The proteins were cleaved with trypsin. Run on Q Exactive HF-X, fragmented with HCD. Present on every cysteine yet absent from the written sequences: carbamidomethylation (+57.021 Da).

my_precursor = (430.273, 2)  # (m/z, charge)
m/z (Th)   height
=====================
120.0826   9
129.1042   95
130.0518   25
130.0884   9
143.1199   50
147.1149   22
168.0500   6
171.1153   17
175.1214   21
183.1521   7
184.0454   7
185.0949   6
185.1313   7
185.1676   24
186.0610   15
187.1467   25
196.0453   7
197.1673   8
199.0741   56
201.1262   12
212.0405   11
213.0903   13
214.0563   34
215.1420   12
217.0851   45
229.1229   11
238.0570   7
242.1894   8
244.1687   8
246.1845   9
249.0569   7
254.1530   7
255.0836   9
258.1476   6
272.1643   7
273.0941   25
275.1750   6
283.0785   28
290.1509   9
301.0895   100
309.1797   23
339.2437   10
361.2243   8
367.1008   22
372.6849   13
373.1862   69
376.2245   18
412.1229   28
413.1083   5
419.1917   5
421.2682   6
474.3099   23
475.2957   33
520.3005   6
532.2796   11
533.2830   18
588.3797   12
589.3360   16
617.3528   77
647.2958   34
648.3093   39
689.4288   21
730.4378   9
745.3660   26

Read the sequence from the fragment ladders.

The precursor appears at m/z 430.273 with charge 2+; its neutral mass is 858.531 Da.

y ions: C-terminus first, starting mass water plus a proton (19.018):
y1 147.1149: +128.0971 = K
y2 275.1750: +128.0601 = Q
y3 376.2245: +101.0495 = T
y4 475.2957: +99.0712 = V
y5 588.3797: +113.0840 = L/I
y6 689.4288: +101.0491 = T
MH+ minus the last y ion: 170.11 = maybe A + V, or G + L/I; order not shown

Start at 1.007 (a proton) and follow the b series from the N-terminus:
b2 171.1153: +170.1080 = maybe A + V, or G + L/I; order not shown
b3 272.1643: +101.0490 = T

So far the sequence reads [gap 170.1080]TLVTQK, with masses in place of the unread parts. L stands for leucine or isoleucine, which have the same mass.

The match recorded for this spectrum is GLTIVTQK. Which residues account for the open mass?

170.1080 Da is GL, whose residues add up to 170.106.
Its calculated mass is 858.517 Da, and the precursor gives 858.531.

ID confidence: almost certain
Fragment matches:
147.1149  y1
275.1750  y2
376.2245  y3
475.2957  y4
588.3797  y5
689.4288  y6
171.1153  b2
272.1643  b3
129.1042  y1-18
130.0884  y1-17
258.1476  y2-17
254.1530  b3-18
143.1199  a2
244.1687  a3
421.2682  p-18(2+)